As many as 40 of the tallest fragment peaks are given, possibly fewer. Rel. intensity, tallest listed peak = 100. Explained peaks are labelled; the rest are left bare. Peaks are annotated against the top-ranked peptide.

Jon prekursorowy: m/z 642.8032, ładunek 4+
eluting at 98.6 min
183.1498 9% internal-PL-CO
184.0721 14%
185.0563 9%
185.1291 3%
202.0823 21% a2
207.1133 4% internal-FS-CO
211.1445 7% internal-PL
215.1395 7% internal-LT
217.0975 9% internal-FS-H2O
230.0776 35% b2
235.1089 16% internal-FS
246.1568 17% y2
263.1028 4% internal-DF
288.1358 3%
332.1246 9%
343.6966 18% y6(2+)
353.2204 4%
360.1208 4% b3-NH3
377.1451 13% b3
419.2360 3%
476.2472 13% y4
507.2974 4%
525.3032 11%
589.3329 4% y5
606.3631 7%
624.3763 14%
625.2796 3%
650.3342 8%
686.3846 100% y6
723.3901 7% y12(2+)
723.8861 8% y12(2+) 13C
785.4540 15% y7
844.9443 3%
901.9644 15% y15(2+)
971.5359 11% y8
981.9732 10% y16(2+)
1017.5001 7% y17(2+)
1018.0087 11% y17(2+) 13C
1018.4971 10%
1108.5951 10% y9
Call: NDFSAAC(cam)DELSHLHWVPLTEAR
Match probability: 0.99
Molecular formula: C112H166N32O36S | Calculated mass: 2567.1863 Da | Precursor mass error: -1.0 ppm | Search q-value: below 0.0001 | Organism: Paracoccus denitrificans | Residues the ladder does not order: N1-D2, S4-A5, D8-L10, S11-L13, T19-E20, A21-R22

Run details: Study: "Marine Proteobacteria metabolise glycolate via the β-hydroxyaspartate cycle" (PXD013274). The sample was obtained from Paracoccus denitrificans PD1222. Sample conditions: strain: PD1222; material: cells; time: mid-exponential phase; extract: SDS lysate, tryptic peptides (SP3). Digest: trypsin. The peptides were measured on Q Exactive.